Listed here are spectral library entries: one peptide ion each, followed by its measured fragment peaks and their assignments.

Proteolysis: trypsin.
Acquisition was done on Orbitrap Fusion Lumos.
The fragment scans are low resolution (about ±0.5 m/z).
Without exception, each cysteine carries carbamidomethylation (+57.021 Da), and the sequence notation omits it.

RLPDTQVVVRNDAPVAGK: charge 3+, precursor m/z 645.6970
186.13 3 y(2)-H2O
204.14 15 y(2)
275.17 19 y(3)
405.81 3 b(7)^2+
465.52 4
471.40 6 y(5)
482.40 17 b(4)
489.21 3
521.54 2
538.59 3
542.38 14 y(6)
566.60 3
583.09 9 b(10)^2+
591.43 4
605.55 4
619.37 3
623.25 3
627.21 3
628.35 3
631.36 4
636.62 8
640.21 35
661.28 3
682.07 6
689.03 6
697.60 76 b(12)^2+
702.69 3
711.37 8 b(6)
715.56 2
718.14 4
724.57 6
727.62 20 y(14)^2+
733.11 71 b(13)^2+
738.66 5
741.28 3
745.74 3
750.79 4
755.66 3
771.53 5 y(8)
778.16 2
781.65 7 b(14)^2+
787.47 2
795.18 7
808.66 6
810.62 5
817.22 52
822.50 6
831.17 100 b(15)^2+
845.27 4
852.72 33
857.98 8
866.69 94 b(16)^2+
881.27 12 y(17)-H2O^2+
886.74 5
889.99 9 y(17)^2+
895.30 67 b(17)^2+
903.97 30
910.53 4
938.88 3
1009.62 4
1026.64 3 y(10)
1125.77 2 y(11)
1179.71 3
1250.79 3
Conf.: 99%